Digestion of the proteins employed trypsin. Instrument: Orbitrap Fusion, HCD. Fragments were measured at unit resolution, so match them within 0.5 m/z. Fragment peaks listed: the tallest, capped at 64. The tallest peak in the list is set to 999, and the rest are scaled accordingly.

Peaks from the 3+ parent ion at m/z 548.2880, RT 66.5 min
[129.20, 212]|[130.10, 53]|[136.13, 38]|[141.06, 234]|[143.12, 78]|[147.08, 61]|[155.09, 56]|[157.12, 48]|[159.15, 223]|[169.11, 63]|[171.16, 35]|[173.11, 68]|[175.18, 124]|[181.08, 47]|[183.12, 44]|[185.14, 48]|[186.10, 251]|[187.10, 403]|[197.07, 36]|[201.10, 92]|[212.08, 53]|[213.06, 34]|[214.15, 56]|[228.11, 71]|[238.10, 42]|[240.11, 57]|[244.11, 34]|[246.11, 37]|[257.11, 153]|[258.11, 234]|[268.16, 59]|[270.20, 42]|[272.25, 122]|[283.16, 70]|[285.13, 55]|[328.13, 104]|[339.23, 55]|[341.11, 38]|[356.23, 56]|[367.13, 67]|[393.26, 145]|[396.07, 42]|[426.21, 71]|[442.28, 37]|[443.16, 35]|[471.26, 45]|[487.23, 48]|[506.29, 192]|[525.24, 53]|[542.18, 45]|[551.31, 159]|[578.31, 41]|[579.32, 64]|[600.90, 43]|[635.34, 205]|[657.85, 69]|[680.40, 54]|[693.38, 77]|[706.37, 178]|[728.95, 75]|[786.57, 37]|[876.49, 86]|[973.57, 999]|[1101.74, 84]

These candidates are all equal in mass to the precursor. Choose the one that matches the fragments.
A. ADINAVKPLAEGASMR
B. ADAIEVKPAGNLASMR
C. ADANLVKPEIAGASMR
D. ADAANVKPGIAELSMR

(D)
Counting the matched b and y ions gives 7 for A, 8 for B, 9 for C and 20 for D.

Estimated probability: 0.99
Assignments: y1-H2O 157.12 | a2 159.15 | b2-H2O 169.11 | y1 175.18 | b2 187.10 | b3-H2O 240.11 | b3 258.11 | y3 393.26 | b5-NH3 426.21 | y9^2 487.23 | y4 506.29 | b6-NH3 525.24 | b6 542.18 | y10^2 551.31 | y11^2 600.90 | y5 635.34 | y12^2 657.85 | y13^2 693.38 | y6 706.37 | y14^2 728.95 | y15^2 786.57 | y8 876.49 | y9 973.57 | y10 1101.74